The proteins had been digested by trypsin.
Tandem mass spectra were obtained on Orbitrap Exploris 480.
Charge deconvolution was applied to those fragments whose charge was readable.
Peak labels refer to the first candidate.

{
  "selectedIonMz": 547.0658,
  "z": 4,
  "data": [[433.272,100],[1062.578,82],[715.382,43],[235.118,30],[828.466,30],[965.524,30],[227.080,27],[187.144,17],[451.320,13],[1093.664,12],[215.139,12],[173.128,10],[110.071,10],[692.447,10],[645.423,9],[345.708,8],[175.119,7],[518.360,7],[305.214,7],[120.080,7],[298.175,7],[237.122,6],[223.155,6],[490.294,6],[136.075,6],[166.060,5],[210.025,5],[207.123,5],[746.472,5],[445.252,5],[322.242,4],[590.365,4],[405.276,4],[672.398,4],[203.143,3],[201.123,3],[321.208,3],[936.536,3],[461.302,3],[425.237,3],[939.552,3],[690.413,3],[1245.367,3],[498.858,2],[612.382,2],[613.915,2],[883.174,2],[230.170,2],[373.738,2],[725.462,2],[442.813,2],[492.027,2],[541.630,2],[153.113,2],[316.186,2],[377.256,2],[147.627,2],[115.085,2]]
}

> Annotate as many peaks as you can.
175.119,y1
445.252,y4
715.382,y7
828.466,y8
965.524,y9
1062.578,y10
433.272,b1
645.423,b3
746.472,b4
405.276,a1
518.360,a2
173.128,VT-CO internal
187.144,TL-CO internal
201.123,VT internal
207.123,PH-CO internal
215.139,TL internal
235.118,PH internal
298.175,TLT-H2O internal
316.186,TLT internal
110.071,imm H
136.075,imm Y
305.214,tag ion

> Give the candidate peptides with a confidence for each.
[TMTpro]-QIVTLTYPHIGNVGVNR [0.99]